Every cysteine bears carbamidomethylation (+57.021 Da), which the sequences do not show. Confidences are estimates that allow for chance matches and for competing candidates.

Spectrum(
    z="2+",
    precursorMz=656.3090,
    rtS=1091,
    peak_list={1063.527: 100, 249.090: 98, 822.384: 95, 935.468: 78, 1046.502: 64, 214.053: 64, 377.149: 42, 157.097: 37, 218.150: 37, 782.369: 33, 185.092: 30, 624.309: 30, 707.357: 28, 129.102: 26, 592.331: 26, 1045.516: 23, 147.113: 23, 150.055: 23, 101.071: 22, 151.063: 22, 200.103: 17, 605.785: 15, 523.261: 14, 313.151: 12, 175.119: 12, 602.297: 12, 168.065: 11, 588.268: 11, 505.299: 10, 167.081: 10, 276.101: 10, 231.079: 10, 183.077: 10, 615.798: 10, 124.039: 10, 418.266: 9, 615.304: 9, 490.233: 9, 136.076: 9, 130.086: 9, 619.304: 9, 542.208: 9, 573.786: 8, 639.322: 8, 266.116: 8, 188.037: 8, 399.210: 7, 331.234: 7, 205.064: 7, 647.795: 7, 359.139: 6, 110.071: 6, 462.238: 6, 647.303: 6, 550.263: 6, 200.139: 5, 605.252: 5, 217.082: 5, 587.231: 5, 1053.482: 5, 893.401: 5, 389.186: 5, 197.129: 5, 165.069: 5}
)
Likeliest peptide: TM[Oxidation]QLDDSSSIAK
Conf.: high
Also possible: none in contention
PTMs: oxidation on M2
Chemical formula: C52H90N14O23S
Mass error: +0.8 ppm
Explained intensity: 69%
Cleavages seen: 11 of 11
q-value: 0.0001
Precursor neutral mass: 1310.603 Da
Stretches of unproven order: none
Peaks accounted for: {"imm Q": 101.071, "y1-H2O": 129.102, "y1-NH3": 130.086, "y1": 147.113, "b2-CH4SO": 185.092, "y2-H2O": 200.139, "y2": 218.150, "b2-H2O": 231.079, "b2": 249.090, "internal M[Oxidation]Q": 276.101, "b3-CH4SO": 313.151, "y3": 331.234, "b3-H2O": 359.139, "b3": 377.149, "internal M[Oxidation]QL": 389.186, "y4": 418.266, "a4": 462.238, "b4": 490.233, "y5": 505.299, "y10-H2O²⁺": 523.261, "y11-CH4SO²⁺": 573.786, "y6": 592.331, "y11²⁺": 605.785, "precursor-CH4SO²⁺": 624.309, "precursor-H2O²⁺": 647.303, "precursor-NH3²⁺": 647.795, "y7": 707.357, "y8": 822.384, "y9": 935.468, "y10-H2O": 1045.516, "y10-NH3": 1046.502, "y10": 1063.527}

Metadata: Protease: trypsin. Run on Orbitrap Exploris 480, fragmented with HCD.